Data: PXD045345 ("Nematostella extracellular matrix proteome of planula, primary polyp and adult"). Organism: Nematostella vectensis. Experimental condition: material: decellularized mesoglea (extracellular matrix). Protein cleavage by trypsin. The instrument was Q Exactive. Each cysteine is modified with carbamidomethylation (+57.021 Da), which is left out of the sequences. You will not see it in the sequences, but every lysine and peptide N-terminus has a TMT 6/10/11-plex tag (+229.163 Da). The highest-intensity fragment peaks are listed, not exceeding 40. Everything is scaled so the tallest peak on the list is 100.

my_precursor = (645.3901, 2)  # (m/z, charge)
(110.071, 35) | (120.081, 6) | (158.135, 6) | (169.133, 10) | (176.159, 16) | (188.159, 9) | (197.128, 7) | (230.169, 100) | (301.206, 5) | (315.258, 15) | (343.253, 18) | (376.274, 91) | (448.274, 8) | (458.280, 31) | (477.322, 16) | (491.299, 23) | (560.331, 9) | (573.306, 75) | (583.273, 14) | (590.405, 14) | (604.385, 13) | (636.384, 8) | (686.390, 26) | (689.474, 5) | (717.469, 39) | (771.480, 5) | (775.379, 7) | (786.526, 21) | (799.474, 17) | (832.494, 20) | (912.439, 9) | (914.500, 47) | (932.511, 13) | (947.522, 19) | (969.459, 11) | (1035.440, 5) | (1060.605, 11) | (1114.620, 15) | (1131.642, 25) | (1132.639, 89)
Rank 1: LDDLVEK (95%)
Molecular formula: C52[13C]8H102N10[15N]2O18; Backbone bonds with an ion: 5 of 6; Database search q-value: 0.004; Protein: Synaptobrevin homolog YKT6 (NEMVEDRAFT_v1g236106, A7SYX4); Residues: 166-172; Species: Nematostella vectensis; Stretches of unproven order: V5-E6
What each peak is:
  230.169 whole tag
  315.258 a1
  343.253 b1
  376.274 y1
  458.280 b2
  573.306 b3
  604.385 y3
  636.384 parent-H2O++
  686.390 b4
  717.469 y4
  832.494 y5
  914.500 b6
  947.522 y6